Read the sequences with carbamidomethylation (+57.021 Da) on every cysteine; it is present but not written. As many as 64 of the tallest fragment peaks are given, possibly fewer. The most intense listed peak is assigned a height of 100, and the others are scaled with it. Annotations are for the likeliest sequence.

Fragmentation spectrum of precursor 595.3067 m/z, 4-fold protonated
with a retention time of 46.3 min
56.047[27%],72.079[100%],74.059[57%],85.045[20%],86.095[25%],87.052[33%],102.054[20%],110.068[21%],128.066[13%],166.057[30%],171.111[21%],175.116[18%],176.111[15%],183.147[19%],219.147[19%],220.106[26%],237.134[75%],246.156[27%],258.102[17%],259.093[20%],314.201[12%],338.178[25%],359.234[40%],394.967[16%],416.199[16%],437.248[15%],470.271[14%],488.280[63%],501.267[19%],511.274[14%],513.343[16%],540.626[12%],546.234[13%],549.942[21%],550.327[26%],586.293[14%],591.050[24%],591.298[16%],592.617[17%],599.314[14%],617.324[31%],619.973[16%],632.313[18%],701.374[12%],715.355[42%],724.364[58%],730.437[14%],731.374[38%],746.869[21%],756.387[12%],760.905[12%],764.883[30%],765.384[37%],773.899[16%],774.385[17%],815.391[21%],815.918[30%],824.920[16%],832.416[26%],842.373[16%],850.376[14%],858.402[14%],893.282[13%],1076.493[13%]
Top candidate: unknown

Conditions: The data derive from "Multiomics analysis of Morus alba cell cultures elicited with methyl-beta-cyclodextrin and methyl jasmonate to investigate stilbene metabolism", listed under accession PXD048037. The sample analysed here came from Morus alba. Conditions of this sample: material: suspension culture cells; extract: total protein, phenol extraction, tryptic digest. Protease used: trypsin. Instrument used: 6550 iFunnel Q-TOF LC/MS. Fragmentation used: CID.